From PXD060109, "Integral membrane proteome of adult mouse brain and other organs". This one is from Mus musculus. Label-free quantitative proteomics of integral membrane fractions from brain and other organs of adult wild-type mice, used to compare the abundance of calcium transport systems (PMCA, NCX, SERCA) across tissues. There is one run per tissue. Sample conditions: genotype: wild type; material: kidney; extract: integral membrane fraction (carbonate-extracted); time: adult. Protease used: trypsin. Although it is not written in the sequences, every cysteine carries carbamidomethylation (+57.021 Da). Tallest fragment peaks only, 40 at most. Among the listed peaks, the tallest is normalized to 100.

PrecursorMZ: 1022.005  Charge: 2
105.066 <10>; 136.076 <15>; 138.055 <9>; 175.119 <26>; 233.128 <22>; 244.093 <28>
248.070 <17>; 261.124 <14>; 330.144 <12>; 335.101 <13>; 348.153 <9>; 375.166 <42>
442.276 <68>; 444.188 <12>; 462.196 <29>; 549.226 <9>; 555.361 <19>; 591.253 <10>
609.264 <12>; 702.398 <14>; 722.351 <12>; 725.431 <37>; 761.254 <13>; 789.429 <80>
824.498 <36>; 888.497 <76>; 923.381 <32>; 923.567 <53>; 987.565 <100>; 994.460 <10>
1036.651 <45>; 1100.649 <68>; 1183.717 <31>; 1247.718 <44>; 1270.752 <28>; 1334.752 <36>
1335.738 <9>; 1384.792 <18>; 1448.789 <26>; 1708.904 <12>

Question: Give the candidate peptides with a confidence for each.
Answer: SCSPYNSFIVVSM[+15.9949]LPAVR
Chance of being right: 0.99

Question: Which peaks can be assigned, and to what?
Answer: 136.076 = imm Y | 175.119 = y1 | 233.128 = int(PY-CO) | 248.070 = b2 | 261.124 = int(PY) | 330.144 = int(SPY-H2O) | 335.101 = b3 | 348.153 = int(SPY) | 375.166 = int(PYN) | 442.276 = y4 | 462.196 = int(SPYN) | 555.361 = y5 | 609.264 = int(PYNSF) | 702.398 = y6 | 722.351 = int(PYNSFI) | 725.431 = y7-CH4SO | 789.429 = y7 | 824.498 = y8-CH4SO | 888.497 = y8 | 923.567 = y9-CH4SO | 987.565 = y9 | 1036.651 = y10-CH4SO | 1100.649 = y10 | 1183.717 = y11-CH4SO | 1247.718 = y11 | 1270.752 = y12-CH4SO | 1334.752 = y12 | 1384.792 = y13-CH4SO | 1448.789 = y13 | 1708.904 = y15

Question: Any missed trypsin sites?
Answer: The peptide contains none.

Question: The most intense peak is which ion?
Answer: The ion observed at m/z 987.565 is y9. It represents the last 9 residues (VVSMLPAVR), charge 1+.

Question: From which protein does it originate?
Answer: Low-density lipoprotein receptor-related protein 2 (Lrp2, A2ARV4), residues 2058 to 2075.